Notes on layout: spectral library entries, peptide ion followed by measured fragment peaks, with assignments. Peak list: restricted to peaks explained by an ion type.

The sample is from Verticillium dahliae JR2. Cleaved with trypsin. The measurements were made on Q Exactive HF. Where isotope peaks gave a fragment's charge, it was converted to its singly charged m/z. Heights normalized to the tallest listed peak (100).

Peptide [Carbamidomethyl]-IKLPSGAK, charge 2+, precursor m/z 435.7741
BEGIN PEAKS
70.0659; 12 "immonium P"
84.0815; 13 "immonium K-NH3"
86.0970; 15 "immonium L/I"
129.1024; 44 "y1-H2O"
130.0864; 7 "y1-NH3"
143.1180; 100 "a1"
147.1126; 12 "y1"
171.1113; 1 "b1"
200.1391; 1 "y2-H2O"
275.1727; 2 "y3"
299.2085; 11 "b2"
313.1501; 5 "int. PSGA"
362.2027; 4 "y4"
412.2914; 4 "b3"
441.2437; 2 "y5-H2O"
459.2564; 40 "y5"
554.3279; 5 "y6-H2O"
572.3409; 42 "y6"
700.4333; 25 "y7"
END PEAKS
Match confidence: fairly high

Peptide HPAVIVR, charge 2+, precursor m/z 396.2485
BEGIN PEAKS
70.0658; 18 "immonium P"
72.0815; 8 "immonium V"
86.0970; 12 "immonium L/I"
110.0717; 100 "immonium H"
112.0873; 1 "immonium R-NH3"
141.1028; 6 "int. PA-CO"
158.0925; 3 "y1-NH3"
169.0973; 11 "int. PA"
175.1191; 18 "y1"
235.1193; 20 "b2"
257.1607; 3 "y2-NH3"
268.1652; 5 "int. PAV"
274.1872; 1 "y2"
288.1446; 8 "b3-H2O"
370.2448; 2 "y3-NH3"
381.2513; 3 "int. PAVI"
480.3170; 2 "int. PAVIV"
486.3396; 16 "y4"
500.3004; 2 "b5-H2O"
557.3767; 24 "y5"
654.4299; 78 "y6"
END PEAKS
Match confidence: high

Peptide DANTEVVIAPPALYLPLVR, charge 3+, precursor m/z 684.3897
BEGIN PEAKS
141.1025; 6 "int. AP-CO"
159.0765; 7 "a2"
169.0975; 10 "int. AP"
175.1192; 6 "y1"
183.1481; 1 "int. LP-CO"
185.1641; 1 "int. VI-CO"
187.0711; 6 "b2"
195.1124; 3 "int. PP"
198.0871; 2 "int. NT-H2O"
199.1435; 3 "int. VV"
211.1431; 3 "int. LP"
213.1589; 1 "int. VI"
216.0971; 5 "int. NT"
229.1177; 1 "int. EV"
242.6653; 1 "y4^2+"
249.1596; 1 "int. LY-CO"
266.1500; 12 "int. APP"
277.1537; 3 "int. LY"
282.1787; 7 "int. IAP"
301.1130; 4 "b3"
328.1849; 1 "int. EVV"
330.1653; 3 "int. TEV"
379.2341; 8 "int. IAPP"
384.1520; 7 "b4-H2O"
402.1601; 4 "b4"
444.2076; 2 "int. NTEV"
467.2974; 5 "y4-NH3"
484.3255; 38 "y4"
513.1941; 7 "b5-H2O"
514.1824; 3 "b5-NH3"
531.2062; 5 "b5"
542.2953; 3 "int. PPALY"
597.4075; 18 "y5"
612.2605; 6 "b6-H2O"
613.2466; 5 "b6-NH3"
630.2721; 9 "b6"
655.3772; 3 "int. PPALYL"
711.3270; 4 "b7-H2O"
712.3203; 6 "b7-NH3"
729.3394; 9 "b7"
760.4711; 37 "y6"
825.3983; 3 "b8-NH3"
842.4215; 3 "b8"
873.5560; 20 "y7"
895.4397; 2 "b9-H2O"
896.4370; 4 "b9-NH3"
913.4581; 4 "b9"
944.5953; 16 "y8"
1041.6459; 61 "y9"
1138.6987; 100 "y10"
1209.7253; 4 "y11"
1322.8292; 3 "y12"
END PEAKS
Match confidence: high

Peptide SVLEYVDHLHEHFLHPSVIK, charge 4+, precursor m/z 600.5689
BEGIN PEAKS
187.1079; 58 "b2"
215.1394; 49 "y4-NH3^2+"
243.1341; 49 "int. LE"
251.1507; 8 "int. HL"
260.1958; 23 "y2"
266.1504; 8 "int. PSV-H2O"
284.1611; 13 "int. PSV"
300.1909; 7 "b3"
342.2022; 11 "int. VLE"
406.1986; 10 "int. LEY"
446.2979; 6 "y4"
515.2236; 6 "int. YVDH"
539.3142; 8 "y9^2+"
543.3507; 67 "y5"
570.3002; 7 "y14^3+"
672.3611; 11 "y11^2+"
680.4127; 27 "y6"
728.9059; 9 "y12^2+"
793.4939; 14 "y7"
940.5601; 16 "y8"
1077.6145; 6 "y9"
1206.6600; 7 "y10"
1343.7144; 11 "y11"
1593.8644; 35 "y13"
1708.8884; 36 "y14"
1807.9600; 24 "y15"
1971.0200; 100 "y16"
2082.0515; 20 "y17-H2O"
2100.0613; 21 "y17"
2213.1431; 27 "y18"
END PEAKS
Match confidence: high

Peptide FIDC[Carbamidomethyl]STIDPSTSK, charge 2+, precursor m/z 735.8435
BEGIN PEAKS
120.0810; 51 "immonium F"
129.1024; 4 "y1-H2O"
130.0864; 2 "y1-NH3"
133.0436; 3 "immonium C(cam)"
147.1127; 2 "y1"
185.0923; 1 "int. PS"
201.1228; 1 "int. ID-CO"
216.1344; 1 "y2-H2O"
229.1177; 2 "int. ID"
233.1649; 84 "a2"
234.1440; 5 "y2"
248.0702; 4 "int. C[Carbamidomethyl]S"
261.1597; 20 "b2"
268.1286; 2 "int. PST-H2O"
276.0646; 8 "int. DC[Carbamidomethyl]"
286.1398; 1 "int. PST"
317.1816; 2 "y3-H2O"
335.1924; 6 "y3"
345.0856; 2 "int. DC[Carbamidomethyl]S-H2O"
363.0967; 2 "int. DC[Carbamidomethyl]S"
373.1715; 2 "int. PSTS"
376.1866; 16 "b3"
389.1484; 2 "int. IDC[Carbamidomethyl]"
417.1988; 1 "int. STID"
422.2245; 4 "y4"
501.2683; 7 "y5-H2O"
508.2221; 1 "a4"
519.2774; 100 "y5"
536.2173; 2 "b4"
616.2936; 2 "y6-H2O"
634.3042; 19 "y6"
706.2846; 1 "b6-H2O"
747.3889; 9 "y7"
848.4354; 14 "y8"
917.4498; 1 "y9-H2O"
935.4688; 20 "y9"
1095.4999; 10 "y10"
1193.5073; 1 "y11-NH3"
1210.5262; 38 "y11"
END PEAKS
Match confidence: high